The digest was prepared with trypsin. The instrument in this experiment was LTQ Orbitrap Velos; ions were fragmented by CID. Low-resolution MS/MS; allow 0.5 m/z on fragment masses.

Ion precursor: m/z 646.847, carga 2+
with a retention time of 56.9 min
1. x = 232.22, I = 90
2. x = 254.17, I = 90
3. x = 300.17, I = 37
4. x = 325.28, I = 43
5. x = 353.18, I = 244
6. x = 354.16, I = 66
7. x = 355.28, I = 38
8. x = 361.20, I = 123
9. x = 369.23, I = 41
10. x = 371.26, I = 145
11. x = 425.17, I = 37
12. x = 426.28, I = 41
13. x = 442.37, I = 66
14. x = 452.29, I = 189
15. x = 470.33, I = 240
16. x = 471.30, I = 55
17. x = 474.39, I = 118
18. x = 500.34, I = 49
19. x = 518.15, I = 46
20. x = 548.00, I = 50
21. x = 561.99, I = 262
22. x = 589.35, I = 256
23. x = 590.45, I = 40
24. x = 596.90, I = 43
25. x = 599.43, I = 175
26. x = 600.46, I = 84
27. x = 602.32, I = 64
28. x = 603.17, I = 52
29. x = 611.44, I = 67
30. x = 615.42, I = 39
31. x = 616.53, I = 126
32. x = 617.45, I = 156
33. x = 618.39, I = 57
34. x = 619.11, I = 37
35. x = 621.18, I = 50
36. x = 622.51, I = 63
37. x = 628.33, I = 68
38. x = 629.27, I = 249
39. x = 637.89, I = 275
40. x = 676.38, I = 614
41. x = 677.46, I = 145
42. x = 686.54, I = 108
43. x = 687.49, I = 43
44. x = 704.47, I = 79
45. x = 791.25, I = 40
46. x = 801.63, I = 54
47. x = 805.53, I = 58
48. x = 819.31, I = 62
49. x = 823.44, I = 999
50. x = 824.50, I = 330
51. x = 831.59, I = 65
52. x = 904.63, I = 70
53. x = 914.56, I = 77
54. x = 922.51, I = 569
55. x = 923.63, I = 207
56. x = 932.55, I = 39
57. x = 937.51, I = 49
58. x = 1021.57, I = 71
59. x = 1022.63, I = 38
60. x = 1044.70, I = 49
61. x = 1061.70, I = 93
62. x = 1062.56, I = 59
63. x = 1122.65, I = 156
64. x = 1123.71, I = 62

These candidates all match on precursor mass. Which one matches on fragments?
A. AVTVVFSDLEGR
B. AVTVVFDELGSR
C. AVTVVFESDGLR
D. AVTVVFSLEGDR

Best fit: A
b and y ions matched: 18 for A, 10 for B, 10 for C and 12 for D.

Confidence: almost certain
Labelled peaks:
ion	m/z
y2	232.22
b3-H2O	254.17
b4-H2O	353.18
b4-H2O 13C	354.16
y3	361.20
b4	371.26
a5	442.37
b5-H2O	452.29
b5	470.33
b5 13C	471.30
y4	474.39
y10²⁺	561.99
y5	589.35
y5 13C	590.45
b6-H2O	599.43
b6-H2O 13C	600.46
y11²⁺	611.44
b6	617.45
b6 13C	618.39
precursor-H2O²⁺	637.89
y6	676.38
y6 13C	677.46
b7	704.47
y7-H2O	805.53
y7	823.44
y7 13C	824.50
b9-H2O	914.56
y8	922.51
y8 13C	923.63
b9	932.55
y9	1021.57
y9 13C	1022.63
b10	1061.70
b10 13C	1062.56
y10	1122.65
y10 13C	1123.71